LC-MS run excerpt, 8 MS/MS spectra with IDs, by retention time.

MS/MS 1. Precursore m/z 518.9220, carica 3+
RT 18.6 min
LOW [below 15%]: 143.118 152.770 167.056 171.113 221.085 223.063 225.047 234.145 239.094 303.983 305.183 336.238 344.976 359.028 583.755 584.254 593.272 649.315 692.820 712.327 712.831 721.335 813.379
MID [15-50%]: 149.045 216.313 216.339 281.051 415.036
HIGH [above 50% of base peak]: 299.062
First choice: LGSIQDQHQQDASK (0.90)
Calculated monoisotopic mass: 1553.7434 Da; Protein's organism: Danio rerio; Order taken from the database: I4-Q7, H8-D11, S13-K14
Assignments:
- y2, 234.145
- y3, 305.183
- y7, 813.379
- y11++, 649.315
- y12++, 692.820
- y13++, 721.335
- b2, 171.113
- y10-H2O++, 583.755
- y10-NH3++, 584.254
- y13-H2O++, 712.327
- y13-NH3++, 712.831
- a2, 143.118

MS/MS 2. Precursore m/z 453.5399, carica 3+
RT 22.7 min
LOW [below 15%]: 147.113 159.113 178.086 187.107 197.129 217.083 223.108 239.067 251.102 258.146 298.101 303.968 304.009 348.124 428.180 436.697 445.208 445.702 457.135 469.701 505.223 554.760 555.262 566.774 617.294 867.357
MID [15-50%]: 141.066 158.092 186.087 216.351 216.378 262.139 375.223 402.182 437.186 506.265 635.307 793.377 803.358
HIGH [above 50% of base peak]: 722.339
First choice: YSVAAHM(+15.99)DGTYK (0.90)
Calculated monoisotopic mass: 1357.5973 Da; Protein's organism: Danio rerio; Order taken from the database: Y1-S2, H6-Y11
Assignments:
- y1, 147.113
- y7, 867.357
- y8++, 469.701
- y9++, 505.223
- y10++, 554.760
- b2, 251.102
- b8-H2O++, 437.186
- a2, 223.108
- y10++ isotope, 555.262
Probable second peptide in the scan: NASEMIDK, charge 2, m/z 454.21; its peaks: b2 186.087, y2 262.139, y3 375.223, y4 506.265, y5 635.307, y6 722.339, y7 793.377

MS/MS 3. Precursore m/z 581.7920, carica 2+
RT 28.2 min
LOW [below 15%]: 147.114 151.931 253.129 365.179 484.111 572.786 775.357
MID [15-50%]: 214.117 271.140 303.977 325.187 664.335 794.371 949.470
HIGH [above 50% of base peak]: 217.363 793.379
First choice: VNGVEGM(+15.99)DVVK (0.99)
Calculated monoisotopic mass: 1161.5700 Da; Protein's organism: Danio rerio; Order taken from the database: V1-N2, G6-V10
Assignments:
- y1, 147.114
- y6, 664.335
- y7, 793.379
- y9, 949.470
- b2, 214.117
- b3, 271.140
- b3-H2O, 253.129
- p-H2O++, 572.786

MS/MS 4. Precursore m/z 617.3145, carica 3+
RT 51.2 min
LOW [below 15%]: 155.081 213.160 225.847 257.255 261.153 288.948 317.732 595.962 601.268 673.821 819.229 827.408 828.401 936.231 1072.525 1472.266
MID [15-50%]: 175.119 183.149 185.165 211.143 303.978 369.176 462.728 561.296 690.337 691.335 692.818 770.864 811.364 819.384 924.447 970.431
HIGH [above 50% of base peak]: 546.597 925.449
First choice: VLPGVDVTVGHEEEQGGK (0.90)
Calculated monoisotopic mass: 1848.9218 Da; Protein's organism: Danio rerio; Order taken from the database: V1-L2, G4-V5, D6-V9, G10-Q15, G16-K18
Assignments:
- y3, 261.153
- y9, 970.431
- y13++, 692.818
- y15++, 770.864
- y16++, 819.384
- y16+++, 546.597
- b2, 213.160
- a2, 185.165
- int. PGVD, 369.176

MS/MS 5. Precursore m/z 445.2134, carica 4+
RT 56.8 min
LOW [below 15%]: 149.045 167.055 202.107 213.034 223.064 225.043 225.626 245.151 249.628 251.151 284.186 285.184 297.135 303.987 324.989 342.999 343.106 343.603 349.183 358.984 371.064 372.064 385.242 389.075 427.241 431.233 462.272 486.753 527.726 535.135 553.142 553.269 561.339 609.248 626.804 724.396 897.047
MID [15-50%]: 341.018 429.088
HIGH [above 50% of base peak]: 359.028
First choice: LHSGMFDEHYVLSSR (0.90)
Calculated monoisotopic mass: 1776.8254 Da; Protein's organism: Danio rerio; Order taken from the database: L1-H2, S3-M5, D7-E8, S13-R15
Assignments:
- y3, 349.183
- y4, 462.272
- y5, 561.339
- y6, 724.396
- y7++, 431.233
- y9++, 553.269
- y10++, 626.804
- b2, 251.151
- b9++, 527.726
- y8-H2O++, 486.753

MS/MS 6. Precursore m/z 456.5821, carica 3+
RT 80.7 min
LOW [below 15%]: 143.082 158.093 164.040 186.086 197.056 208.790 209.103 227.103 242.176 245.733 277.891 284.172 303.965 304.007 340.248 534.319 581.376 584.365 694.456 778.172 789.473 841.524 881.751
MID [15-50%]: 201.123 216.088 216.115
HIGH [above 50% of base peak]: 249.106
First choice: NADPEFLALLHK (0.90)
Calculated monoisotopic mass: 1366.7245 Da; Protein's organism: Danio rerio; Order taken from the database: N1-A2, P4-E5, A8-L10, H11-K12
Assignments:
- y2, 284.172
- y5, 581.376
- y6, 694.456
- y7, 841.524
- y9++, 534.319
- b2, 186.086
- a2, 158.093

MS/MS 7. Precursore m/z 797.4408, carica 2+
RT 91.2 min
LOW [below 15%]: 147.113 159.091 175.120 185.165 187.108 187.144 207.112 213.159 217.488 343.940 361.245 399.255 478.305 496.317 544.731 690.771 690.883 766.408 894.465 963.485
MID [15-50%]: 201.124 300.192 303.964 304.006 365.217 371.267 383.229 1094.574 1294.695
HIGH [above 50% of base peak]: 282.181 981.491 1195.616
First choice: VSLVTLSQEEFTIK (0.99)
Calculated monoisotopic mass: 1592.8661 Da; Protein's organism: Danio rerio; Order taken from the database: V1-S2, E9-F11, T12-I13
Assignments:
- y1, 147.113
- y3, 361.245
- y6, 766.408
- y7, 894.465
- y8, 981.491
- y9, 1094.574
- y10, 1195.616
- y11, 1294.695
- b2, 187.108
- b3, 300.192
- b4, 399.255
- y8-H2O, 963.485
- b3-H2O, 282.181
- a4, 371.267
- int. LV-CO, 185.165
- int. SL, 201.124
- int. LV, 213.159

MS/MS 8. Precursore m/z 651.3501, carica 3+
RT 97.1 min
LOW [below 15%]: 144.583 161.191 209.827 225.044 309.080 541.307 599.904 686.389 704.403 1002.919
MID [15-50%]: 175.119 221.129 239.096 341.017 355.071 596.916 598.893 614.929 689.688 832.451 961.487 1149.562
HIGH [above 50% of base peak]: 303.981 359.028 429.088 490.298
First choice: TFQTLLVSTEDNITTIR (0.90)
Calculated monoisotopic mass: 1951.0262 Da; Protein's organism: Danio rerio; Order taken from the database: T1-L6, S8-T9, D11-I13, T14-I16
Assignments:
- y1, 175.119
- y4, 490.298
- y7, 832.451
- y8, 961.487
- y10, 1149.562
- b6, 704.403
- b6-H2O, 686.389
- a2, 221.129

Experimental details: The analysed material came from Danio rerio. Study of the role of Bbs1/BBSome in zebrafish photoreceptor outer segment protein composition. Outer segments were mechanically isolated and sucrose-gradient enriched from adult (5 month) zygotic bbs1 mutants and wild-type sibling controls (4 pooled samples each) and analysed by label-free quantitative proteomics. Sample conditions: material: photoreceptor outer segments (retina); genotype: wild type sibling; time: adult, 5 months; extract: sucrose gradient enriched outer segments. The digestion used trypsin. Instrument: Q Exactive HF; fragmentation: HCD.